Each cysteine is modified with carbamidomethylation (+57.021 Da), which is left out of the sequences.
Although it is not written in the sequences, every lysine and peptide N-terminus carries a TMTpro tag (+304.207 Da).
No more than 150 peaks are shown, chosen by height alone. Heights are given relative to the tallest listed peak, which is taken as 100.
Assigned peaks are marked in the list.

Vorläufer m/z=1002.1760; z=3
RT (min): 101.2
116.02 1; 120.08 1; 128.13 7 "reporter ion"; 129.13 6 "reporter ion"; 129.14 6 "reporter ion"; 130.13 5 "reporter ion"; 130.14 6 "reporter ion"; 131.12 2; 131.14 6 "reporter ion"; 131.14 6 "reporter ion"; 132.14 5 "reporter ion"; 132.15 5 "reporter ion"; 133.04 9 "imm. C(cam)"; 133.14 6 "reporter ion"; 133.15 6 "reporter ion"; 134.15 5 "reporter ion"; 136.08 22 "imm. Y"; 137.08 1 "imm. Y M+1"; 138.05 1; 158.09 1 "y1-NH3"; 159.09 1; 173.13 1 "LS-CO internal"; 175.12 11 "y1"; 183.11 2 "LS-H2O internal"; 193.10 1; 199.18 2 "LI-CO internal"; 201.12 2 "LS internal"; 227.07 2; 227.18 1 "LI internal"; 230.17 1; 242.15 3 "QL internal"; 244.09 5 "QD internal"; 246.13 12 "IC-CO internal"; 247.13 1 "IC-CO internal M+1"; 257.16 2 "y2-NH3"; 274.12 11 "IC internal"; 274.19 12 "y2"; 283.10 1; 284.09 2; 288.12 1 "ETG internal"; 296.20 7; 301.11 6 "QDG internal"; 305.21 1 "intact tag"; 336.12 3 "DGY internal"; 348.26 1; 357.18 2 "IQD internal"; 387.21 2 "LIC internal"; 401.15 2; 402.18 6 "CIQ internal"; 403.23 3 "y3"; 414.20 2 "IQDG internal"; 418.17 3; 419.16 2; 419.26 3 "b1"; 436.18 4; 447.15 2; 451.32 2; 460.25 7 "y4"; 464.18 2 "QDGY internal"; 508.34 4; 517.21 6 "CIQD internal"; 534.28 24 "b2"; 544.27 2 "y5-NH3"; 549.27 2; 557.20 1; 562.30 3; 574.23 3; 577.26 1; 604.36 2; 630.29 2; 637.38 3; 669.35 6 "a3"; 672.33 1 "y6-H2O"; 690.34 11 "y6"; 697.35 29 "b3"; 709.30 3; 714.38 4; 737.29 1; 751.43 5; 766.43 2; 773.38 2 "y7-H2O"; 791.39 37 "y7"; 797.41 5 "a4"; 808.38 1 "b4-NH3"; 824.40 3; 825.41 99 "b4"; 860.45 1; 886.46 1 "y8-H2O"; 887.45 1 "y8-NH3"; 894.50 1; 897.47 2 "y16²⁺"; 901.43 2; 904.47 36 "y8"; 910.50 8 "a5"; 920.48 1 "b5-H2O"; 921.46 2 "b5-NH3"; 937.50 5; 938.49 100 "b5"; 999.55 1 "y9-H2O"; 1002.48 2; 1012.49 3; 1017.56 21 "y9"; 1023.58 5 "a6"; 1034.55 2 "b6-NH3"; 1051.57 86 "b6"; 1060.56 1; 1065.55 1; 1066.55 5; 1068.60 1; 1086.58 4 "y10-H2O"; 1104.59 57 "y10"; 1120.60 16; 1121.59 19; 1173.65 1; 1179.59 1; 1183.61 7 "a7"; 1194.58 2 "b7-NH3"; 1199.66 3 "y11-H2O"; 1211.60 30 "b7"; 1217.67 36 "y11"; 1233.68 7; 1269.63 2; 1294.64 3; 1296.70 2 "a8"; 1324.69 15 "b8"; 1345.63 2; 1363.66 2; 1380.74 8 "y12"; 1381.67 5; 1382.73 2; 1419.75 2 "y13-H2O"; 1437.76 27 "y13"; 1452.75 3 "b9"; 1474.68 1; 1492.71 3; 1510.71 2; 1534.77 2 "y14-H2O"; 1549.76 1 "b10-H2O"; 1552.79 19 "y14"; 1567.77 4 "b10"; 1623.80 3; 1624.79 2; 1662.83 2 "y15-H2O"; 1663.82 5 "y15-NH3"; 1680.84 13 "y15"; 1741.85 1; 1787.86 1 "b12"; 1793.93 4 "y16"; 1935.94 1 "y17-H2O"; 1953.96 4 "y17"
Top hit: NDYQLICIQDGYLSLLTETGEVR
Probability correct: 99%
Modified residues: only the fixed ones
Theoretical neutral mass: 3003.5184 Da
Precursor mass error: -4.1 ppm
Matched intensity: 85%
Species: Rattus norvegicus

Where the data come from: The sample was sourced from Rattus norvegicus. Experimental condition: material: hippocampus; time: aged (70 weeks old at start); tmt mix: ethanol gavage and water gavage rats; fraction: 24. The proteins had been digested by trypsin. The measurements were made on Q Exactive HF.